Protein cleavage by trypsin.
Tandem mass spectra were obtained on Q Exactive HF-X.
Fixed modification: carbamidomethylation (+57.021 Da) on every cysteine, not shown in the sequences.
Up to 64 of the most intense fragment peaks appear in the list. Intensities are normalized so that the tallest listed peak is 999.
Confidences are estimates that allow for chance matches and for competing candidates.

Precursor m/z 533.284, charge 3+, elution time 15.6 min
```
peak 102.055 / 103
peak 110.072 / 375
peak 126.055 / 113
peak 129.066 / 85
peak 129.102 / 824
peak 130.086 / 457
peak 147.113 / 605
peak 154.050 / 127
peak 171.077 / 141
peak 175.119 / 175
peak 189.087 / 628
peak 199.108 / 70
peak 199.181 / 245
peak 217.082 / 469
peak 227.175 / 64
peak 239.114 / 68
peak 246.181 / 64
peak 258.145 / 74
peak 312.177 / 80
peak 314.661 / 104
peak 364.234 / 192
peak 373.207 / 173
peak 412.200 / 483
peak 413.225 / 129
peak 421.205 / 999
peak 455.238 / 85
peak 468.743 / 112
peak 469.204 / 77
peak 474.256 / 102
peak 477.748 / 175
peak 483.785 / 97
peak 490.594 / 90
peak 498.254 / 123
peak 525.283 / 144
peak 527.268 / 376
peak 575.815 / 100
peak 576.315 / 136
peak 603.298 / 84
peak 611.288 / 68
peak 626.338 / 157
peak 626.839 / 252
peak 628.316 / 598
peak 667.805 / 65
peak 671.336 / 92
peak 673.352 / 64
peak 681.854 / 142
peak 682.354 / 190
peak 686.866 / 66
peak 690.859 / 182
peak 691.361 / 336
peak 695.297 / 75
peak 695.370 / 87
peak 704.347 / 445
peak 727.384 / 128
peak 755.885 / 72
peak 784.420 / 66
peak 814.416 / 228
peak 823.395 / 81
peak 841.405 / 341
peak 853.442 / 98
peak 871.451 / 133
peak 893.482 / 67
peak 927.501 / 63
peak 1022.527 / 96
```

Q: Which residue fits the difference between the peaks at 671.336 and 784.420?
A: Subtraction gives 113.084, which matches the residue mass of leucine or isoleucine (L/I) (113.084).

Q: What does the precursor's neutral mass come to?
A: Using (m/z − 1.00728) × 3, the mass is 1596.830 Da.

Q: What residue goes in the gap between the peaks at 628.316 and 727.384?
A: Delta = 99.068; match: valine (V) (residue mass 99.068).

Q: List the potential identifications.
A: AGPTSKEISVTNTHR, near certain, 99%

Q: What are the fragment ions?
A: 175.12 = y1; 312.18 = y2; 413.23 = y3; 527.27 = y4; 628.32 = y5; 314.66 = y5(2+); 727.38 = y6; 814.42 = y7; 927.50 = y8; 686.87 = y12(2+); 490.59 = y13(3+); 129.07 = b2; 671.34 = b7; 784.42 = b8; 871.45 = b9; 611.29 = y5-NH3; 853.44 = b9-H2O; 102.06 = imm. E; 110.07 = imm. H